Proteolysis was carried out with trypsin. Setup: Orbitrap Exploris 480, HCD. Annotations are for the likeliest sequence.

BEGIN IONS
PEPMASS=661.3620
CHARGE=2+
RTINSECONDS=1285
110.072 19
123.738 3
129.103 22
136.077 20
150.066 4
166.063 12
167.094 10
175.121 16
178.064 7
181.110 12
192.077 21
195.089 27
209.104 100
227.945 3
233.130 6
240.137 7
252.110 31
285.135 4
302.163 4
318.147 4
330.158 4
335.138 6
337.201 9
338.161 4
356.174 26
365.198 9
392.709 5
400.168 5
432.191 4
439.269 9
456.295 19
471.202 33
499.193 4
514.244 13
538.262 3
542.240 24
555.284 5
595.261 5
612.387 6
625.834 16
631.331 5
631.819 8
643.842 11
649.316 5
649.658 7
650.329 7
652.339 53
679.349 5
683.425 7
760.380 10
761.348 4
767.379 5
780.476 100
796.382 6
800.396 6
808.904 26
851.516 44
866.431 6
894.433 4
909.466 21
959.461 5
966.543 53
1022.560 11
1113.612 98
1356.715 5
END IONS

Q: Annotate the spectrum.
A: [(780.476, "y8"), (209.104, "b2"), (1113.612, "y11"), (966.543, "y10"), (851.516, "y9"), (471.202, "b4"), (356.174, "b3"), (542.240, "b5"), (456.295, "y4"), (110.072, "Imm-H"), (175.121, "y1"), (625.834, "y12++"), (514.244, "a5"), (181.110, "a2"), (439.269, "y4-NH3"), (240.137, "internal-APA"), (683.425, "y7"), (612.387, "y6"), (285.135, "internal-HF"), (338.161, "b3-H2O")]

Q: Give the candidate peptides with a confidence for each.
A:
#1 AHFDAPAGVPAIR, 99%
Probably co-isolated: GHGLPYGNYIEKPWHGR/3 at m/z 661.00, with b2 195.089, b3 252.110, b4 365.198, y4 555.284, y5 652.339, b8 796.382, y8 1022.560